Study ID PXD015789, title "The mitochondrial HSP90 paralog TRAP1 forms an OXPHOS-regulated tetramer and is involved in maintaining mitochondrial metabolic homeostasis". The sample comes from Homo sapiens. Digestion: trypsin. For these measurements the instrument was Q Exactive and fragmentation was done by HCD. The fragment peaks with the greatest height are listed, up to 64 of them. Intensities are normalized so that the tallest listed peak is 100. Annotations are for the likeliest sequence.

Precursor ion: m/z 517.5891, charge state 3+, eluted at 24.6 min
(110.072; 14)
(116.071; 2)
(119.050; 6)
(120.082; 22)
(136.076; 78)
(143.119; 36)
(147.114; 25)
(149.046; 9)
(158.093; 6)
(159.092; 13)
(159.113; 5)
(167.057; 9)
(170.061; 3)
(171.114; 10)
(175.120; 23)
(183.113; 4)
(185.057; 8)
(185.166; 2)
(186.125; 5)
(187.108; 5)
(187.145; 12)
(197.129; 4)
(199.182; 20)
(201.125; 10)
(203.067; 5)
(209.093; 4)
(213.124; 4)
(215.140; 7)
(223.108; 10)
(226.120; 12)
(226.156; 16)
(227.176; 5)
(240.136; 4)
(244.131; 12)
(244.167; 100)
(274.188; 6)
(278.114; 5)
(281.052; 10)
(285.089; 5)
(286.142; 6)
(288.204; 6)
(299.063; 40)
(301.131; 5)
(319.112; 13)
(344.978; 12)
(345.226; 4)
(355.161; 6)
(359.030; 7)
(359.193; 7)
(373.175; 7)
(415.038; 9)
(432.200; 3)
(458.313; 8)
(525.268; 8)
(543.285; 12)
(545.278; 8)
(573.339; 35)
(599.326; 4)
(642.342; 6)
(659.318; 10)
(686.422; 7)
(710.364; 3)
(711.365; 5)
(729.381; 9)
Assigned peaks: 147.11 = y1 | 244.17 = y2 | 359.19 = y3 | 545.28 = y4 | 659.32 = y5 | 171.11 = b2 | 286.14 = b3 | 543.29 = b5 | 642.34 = b6 | 729.38 = b7 | 226.16 = y2-H2O | 525.27 = b5-H2O | 711.37 = b7-H2O | 143.12 = a2 | 159.11 = int. VS-CO | 187.11 = int. VS | 244.13 = int. DK | 278.11 = int. YN | 301.13 = int. NW | 355.16 = int. DKE-H2O | 373.18 = int. DKE | 136.08 = imm(Y) | 159.09 = imm(W)
Candidate sequences:
#1 GLDKEVSYNWDPK (confident, 99%)
Molecular formula: C70H103N17O23
Monoisotopic mass: 1549.7413 Da
Precursor error: +2.7 ppm
Backbone bonds with an ion: 10 of 12
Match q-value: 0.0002
Source protein: Insulin receptor substrate 4 (IRS4, O14654)
Residues: 840-852
Observed mass: 1549.745 Da
Order not shown by the fragments: G1-L2, K4-E5